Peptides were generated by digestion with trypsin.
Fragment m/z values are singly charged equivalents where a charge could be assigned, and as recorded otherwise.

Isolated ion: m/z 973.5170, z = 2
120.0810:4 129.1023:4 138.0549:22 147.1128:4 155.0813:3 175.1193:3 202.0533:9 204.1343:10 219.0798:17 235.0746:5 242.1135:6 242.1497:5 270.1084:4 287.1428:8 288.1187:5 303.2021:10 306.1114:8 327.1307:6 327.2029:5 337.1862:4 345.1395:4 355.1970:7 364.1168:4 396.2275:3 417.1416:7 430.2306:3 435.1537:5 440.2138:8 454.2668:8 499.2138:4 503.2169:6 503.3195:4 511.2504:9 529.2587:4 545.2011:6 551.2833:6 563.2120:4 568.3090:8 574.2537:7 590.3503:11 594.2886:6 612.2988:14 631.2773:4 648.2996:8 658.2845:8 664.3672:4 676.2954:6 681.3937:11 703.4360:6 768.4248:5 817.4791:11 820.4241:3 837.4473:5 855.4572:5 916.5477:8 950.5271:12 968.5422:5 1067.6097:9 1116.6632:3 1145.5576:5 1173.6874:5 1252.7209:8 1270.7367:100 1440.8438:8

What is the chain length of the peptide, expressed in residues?
It has 20 residues.

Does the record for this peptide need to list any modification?
Yes, the peptide carries oxidation on M2.

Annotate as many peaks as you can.
147.11 = y1, 204.13 = y2, 303.20 = y3, 503.32 = y5, 590.35 = y6, 703.44 = y7, 817.48 = y8, 916.55 = y9, 1116.66 = y11, 1173.69 = y12, 1270.74 = y13, 1440.84 = y15, 219.08 = b2, 306.11 = b3, 435.15 = b4, 563.21 = b6, 676.30 = b7, 129.10 = y1-H2O, 1252.72 = y13-H2O, 155.08 = b2-CH4SO, 242.11 = b3-CH4SO, 417.14 = b4-H2O, 499.21 = b6-CH4SO, 545.20 = b6-H2O, 612.30 = b7-CH4SO, 658.28 = b7-H2O, 648.30 = a7, 235.07 = int(M[+15.9949]S), 242.15 = int(AGL), 270.11 = int(SEA-H2O), 288.12 = int(SEA), 327.20 = int(IVN), 345.14 = int(SEAG), 355.20 = int(LPGS), 364.12 = int(M[+15.9949]SE), 454.27 = int(PGSIV), 568.31 = int(PGSIVN)

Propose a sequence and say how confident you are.
AM[+15.9949]SEAGLPGSIVNLSSIVGK
Assignment confidence: almost certain